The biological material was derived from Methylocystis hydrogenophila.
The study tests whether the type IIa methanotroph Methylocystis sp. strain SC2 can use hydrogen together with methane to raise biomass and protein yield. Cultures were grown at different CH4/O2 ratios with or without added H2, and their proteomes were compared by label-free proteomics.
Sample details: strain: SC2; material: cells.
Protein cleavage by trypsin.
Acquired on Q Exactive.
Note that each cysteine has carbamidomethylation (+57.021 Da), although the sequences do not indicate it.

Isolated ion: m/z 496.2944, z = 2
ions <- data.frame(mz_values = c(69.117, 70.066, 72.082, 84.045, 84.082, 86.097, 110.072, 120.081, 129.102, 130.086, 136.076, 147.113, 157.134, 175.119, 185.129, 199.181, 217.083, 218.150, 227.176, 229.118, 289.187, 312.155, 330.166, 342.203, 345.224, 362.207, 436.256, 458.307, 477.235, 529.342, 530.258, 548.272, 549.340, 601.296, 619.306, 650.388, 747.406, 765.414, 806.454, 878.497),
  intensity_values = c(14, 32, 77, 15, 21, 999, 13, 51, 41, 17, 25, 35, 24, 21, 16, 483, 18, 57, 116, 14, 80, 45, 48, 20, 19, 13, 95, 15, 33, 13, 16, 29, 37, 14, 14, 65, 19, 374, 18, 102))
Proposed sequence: LIDTIFAAK
Chance of being right: 50%
Alternative assignments: LLDTIFAAK 50%
Fragment matches (top candidate): 84.08 -> K-NH3 immonium; 86.10 -> L/I immonium; 120.08 -> F immonium; 129.10 -> y1-H2O; 130.09 -> y1-NH3; 147.11 -> y1; 199.18 -> a2; 217.08 -> int(DT); 218.15 -> y2; 227.18 -> b2; 229.12 -> int(ID); 289.19 -> y3; 312.16 -> int(IDT-H2O); 330.17 -> int(IDT); 342.20 -> b3; 362.21 -> int(TIF); 436.26 -> y4; 477.24 -> int(DTIF); 549.34 -> y5; 650.39 -> y6; 747.41 -> y7-H2O; 765.41 -> y7; 878.50 -> y8